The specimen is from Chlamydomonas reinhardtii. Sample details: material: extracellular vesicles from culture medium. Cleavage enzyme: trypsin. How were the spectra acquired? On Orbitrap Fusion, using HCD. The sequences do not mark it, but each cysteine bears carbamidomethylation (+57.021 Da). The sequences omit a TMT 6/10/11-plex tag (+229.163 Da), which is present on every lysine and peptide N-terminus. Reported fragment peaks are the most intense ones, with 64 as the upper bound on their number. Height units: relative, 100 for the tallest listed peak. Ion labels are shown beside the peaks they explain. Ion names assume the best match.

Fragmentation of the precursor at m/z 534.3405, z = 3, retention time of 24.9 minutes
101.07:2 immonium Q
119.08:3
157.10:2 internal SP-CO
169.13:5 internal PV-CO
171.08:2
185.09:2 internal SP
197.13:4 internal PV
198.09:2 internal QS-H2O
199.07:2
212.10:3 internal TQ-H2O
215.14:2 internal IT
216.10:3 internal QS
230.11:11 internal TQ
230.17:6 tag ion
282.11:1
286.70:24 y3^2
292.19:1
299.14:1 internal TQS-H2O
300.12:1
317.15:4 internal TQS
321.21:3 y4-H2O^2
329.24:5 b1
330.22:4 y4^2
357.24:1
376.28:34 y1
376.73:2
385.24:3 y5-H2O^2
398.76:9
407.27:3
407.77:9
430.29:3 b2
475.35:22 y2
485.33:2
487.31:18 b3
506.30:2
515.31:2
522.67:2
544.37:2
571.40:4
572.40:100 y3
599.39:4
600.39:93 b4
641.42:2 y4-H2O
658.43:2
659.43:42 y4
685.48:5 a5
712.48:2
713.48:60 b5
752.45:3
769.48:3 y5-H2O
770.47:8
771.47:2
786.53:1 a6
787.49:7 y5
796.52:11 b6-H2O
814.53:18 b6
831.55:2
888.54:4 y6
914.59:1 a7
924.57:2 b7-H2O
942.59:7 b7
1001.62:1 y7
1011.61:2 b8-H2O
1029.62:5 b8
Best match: VTGLITQSPVK
Match confidence: 0.99
Mods: only the fixed ones
Formula: C67[13C]8H131N15[15N]2O20
Calculated mass: 1599.9965 Da
Error: +2.0 ppm
Cleavages seen: 10 of 10
Source protein: Fibrocystin-L (CHLRE_07g340450v5, A0A2K3DKH4)
Location: 2854-2864
Taxon: Chlamydomonas reinhardtii
Measured neutral mass: 1600.000 Da
Residues the ladder does not order: none